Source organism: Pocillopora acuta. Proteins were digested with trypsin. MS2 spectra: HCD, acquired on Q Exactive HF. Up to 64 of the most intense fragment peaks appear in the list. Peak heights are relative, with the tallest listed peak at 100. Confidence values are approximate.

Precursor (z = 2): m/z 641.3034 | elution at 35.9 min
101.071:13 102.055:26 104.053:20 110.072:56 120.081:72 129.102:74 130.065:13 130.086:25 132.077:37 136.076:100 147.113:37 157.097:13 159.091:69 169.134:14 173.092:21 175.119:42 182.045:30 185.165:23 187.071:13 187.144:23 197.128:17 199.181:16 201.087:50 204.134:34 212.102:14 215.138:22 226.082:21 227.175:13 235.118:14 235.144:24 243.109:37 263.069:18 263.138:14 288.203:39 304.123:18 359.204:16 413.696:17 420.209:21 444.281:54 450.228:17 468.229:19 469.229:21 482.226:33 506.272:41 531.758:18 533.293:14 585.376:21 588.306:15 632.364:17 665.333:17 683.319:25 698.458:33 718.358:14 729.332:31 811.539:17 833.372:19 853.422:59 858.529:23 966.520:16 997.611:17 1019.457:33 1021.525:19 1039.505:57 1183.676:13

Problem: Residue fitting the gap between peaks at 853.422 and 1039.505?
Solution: Spacing 186.083 -> tryptophan (W), residue mass 186.079.

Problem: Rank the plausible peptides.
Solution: NQWGIVDYMR
Estimated confidence: secure, 99%
Not ruled out: -

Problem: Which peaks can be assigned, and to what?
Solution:
  175.119 y1
  683.319 y5
  853.422 y7
  1039.505 y8
  243.109 b2
  226.082 b2-NH3
  101.071 Imm-Q
  104.053 Imm-M
  136.076 Imm-Y
  159.091 Imm-W
Probable co-eluting peptide: VGEGEILLISPR [z=2] - b2 157.097, y3 359.204, y5 585.376, y6 698.458, y7 811.539, y9 997.611